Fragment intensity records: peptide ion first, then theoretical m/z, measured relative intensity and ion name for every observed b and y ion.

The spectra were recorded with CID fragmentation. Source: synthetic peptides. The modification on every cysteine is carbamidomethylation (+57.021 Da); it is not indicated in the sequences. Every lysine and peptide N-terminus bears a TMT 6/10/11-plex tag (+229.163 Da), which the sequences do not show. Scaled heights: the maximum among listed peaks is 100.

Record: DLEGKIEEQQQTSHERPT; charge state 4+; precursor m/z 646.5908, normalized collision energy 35
217.118	4	y2
242.789	1	y6³⁺
320.164	9	y5²⁺
345.197	7	b1
363.680	5	y6²⁺
373.219	10	y3
414.204	6	y7²⁺
458.281	8	b2
478.233	2	y8²⁺
501.305	54	b5²⁺
502.262	32	y4
528.253	2	y13³⁺
542.263	2	y9²⁺
557.847	56	b6²⁺
587.324	19	b3
606.292	5	y10²⁺
622.369	74	b7²⁺
639.321	19	y5
666.346	17	y15³⁺
670.813	4	y11²⁺
686.890	64	b8²⁺
694.700	4	b14³⁺
709.361	3	y16³⁺
726.353	47	y6
735.334	2	y12²⁺
737.715	24	b15³⁺
747.055	14	y17³⁺
750.919	100	b9²⁺
789.748	48	b16³⁺
791.876	4	y13²⁺
814.948	66	b10²⁺
822.099	1	b17³⁺
827.401	52	y7
878.978	27	b11²⁺
929.502	10	b12²⁺
955.459	23	y8
973.018	8	b13²⁺
1083.518	4	y9
1106.068	2	b15²⁺

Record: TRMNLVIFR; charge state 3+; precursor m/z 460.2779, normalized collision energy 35
175.119	19	y1
244.163	10	b2²⁺
309.683	1	b3²⁺
322.187	14	y2
331.218	3	b1
366.705	10	b4²⁺
423.247	21	b5²⁺
435.271	60	y3
472.781	60	b6²⁺
487.319	1	b2
524.808	2	y8²⁺
529.323	100	b7²⁺
534.340	41	y4
602.857	62	b8²⁺
618.359	2	b3
647.424	12	y5
761.467	6	y6
845.486	3	b5
892.507	5	y7
944.555	8	b6
1057.639	4	b7

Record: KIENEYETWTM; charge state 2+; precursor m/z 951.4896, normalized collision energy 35
437.185	1	y3
536.824	17	b5²⁺
538.233	1	y4
587.428	7	b1
618.355	20	b6²⁺
682.877	73	b7²⁺
700.512	3	b2
733.401	100	b8²⁺
826.440	61	b9²⁺
829.555	12	b3
830.339	4	y6
876.964	81	b10²⁺
943.598	2	b4
1072.640	12	b5
1073.424	4	y8
1235.704	12	b6
1364.746	23	b7
1465.794	13	b8
1651.873	2	b9

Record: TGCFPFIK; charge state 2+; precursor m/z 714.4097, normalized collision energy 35
331.218	11	b1
376.276	49	y1
388.239	7	b2
489.360	21	y2
520.794	10	y6²⁺
548.270	37	b3
549.304	6	y7²⁺
636.428	13	y3
695.338	60	b4
733.481	100	y4
792.391	2	b5
880.549	25	y5
939.460	23	b6
1040.580	9	y6
1052.544	35	b7
1097.602	28	y7